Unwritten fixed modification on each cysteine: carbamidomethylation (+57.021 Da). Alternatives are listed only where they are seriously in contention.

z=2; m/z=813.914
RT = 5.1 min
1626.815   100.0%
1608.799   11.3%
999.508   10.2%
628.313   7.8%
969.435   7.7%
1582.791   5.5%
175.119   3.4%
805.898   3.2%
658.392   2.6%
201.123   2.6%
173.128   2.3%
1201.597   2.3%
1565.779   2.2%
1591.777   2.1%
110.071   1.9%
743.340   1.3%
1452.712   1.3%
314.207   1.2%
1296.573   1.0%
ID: SLLTSRPEDTTHNR (0.99)
Modifications: none
Chemical formula: C66H111N23O25
Theoretical neutral mass: 1625.8121 Da
Matched intensity: 85%
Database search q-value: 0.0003
Measured neutral mass: 1625.813 Da
Peak assignments:
| m/z | ion |
|---|---|
| 175.12 | y1 |
| 628.31 | y5 |
| 743.34 | y6 |
| 969.44 | y8 |
| 201.12 | b2 |
| 314.21 | b3 |
| 658.39 | b6 |
| 999.51 | b9 |
| 1201.60 | b11 |
| 1452.71 | b13 |
| 173.13 | a2 |
| 1626.82 | precursor |
| 110.07 | imm. H |

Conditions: The protease used was trypsin. Data were collected on Orbitrap Fusion Lumos.